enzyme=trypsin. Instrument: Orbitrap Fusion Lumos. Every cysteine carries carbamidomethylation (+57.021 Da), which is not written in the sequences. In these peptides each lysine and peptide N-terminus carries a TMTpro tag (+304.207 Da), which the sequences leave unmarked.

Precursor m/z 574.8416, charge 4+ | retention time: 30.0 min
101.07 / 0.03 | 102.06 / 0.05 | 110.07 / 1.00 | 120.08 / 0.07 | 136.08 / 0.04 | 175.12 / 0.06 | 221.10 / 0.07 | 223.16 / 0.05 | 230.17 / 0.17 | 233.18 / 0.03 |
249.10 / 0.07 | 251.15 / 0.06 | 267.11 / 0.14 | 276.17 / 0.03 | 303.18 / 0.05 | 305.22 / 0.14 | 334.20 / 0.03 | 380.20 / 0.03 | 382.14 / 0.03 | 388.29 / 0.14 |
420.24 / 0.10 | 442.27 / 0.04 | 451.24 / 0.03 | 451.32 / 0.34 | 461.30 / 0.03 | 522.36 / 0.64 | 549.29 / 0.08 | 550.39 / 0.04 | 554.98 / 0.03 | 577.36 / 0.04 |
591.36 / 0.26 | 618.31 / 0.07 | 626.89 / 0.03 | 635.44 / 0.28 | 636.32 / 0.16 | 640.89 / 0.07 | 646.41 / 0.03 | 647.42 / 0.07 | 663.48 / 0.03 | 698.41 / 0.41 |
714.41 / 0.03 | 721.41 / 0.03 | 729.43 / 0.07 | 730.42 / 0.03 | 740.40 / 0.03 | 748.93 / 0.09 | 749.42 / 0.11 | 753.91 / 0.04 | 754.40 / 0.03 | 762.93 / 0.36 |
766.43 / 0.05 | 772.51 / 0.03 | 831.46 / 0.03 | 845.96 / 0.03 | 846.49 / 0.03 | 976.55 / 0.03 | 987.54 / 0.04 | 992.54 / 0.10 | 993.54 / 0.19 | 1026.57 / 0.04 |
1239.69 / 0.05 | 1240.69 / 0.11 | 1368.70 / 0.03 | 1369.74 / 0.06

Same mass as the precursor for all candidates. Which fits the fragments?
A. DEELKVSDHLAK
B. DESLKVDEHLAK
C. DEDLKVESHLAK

Candidate B. Matches (b and y ions) = 8 for A, 11 for B and 8 for C.

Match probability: 0.99
Peak assignments: 102.06 [immonium E], 110.07 [immonium H], 223.16 [int(HL-CO)], 249.10 [int(EH-H2O)], 251.15 [int(HL)], 267.11 [int(EH)], 305.22 [whole tag], 380.20 [int(EHL)], 382.14 [int(DEH)], 420.24 [b1], 442.27 [y5-H2O²⁺], 451.32 [y1], 522.36 [y2], 549.29 [b2], 591.36 [b5²⁺], 618.31 [b3-H2O], 635.44 [y3], 636.32 [b3], 640.89 [b6²⁺], 698.41 [b7²⁺], 762.93 [b8²⁺], 831.46 [b9²⁺]